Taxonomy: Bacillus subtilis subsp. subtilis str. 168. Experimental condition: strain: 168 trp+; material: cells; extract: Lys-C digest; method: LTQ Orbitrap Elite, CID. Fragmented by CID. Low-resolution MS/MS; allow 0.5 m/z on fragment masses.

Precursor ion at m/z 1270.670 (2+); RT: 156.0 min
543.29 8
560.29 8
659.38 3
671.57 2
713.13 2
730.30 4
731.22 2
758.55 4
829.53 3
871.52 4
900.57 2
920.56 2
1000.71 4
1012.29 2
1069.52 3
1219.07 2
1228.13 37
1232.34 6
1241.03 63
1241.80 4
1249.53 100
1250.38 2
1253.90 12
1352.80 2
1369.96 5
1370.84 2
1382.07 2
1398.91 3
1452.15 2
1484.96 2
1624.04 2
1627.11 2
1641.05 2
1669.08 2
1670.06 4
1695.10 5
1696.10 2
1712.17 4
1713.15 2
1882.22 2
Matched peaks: y5 = 543.29, y6 = 671.57, b7 = 730.30, b7 M+1 = 731.22, y7 = 758.55, b8 = 829.53, y8 = 871.52, b9 = 900.57, y9 = 1000.71, b13-NH3 = 1352.80, b13 = 1369.96, b13 M+1 = 1370.84, y12 = 1398.91, y14-NH3 = 1624.04, b15 = 1670.06, y15-NH3 = 1695.10, y15-NH3 M+1 = 1696.10, y15 = 1712.17, y15 M+1 = 1713.15
Best match: GMEQAVNVAIENLK(carb)EISKPIEGK
P(correct): 0.85
Competing matches: n/a
Chemical formula: C109H186N30O37S; Intensity explained: 19%; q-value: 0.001; Taxon: Bacillus subtilis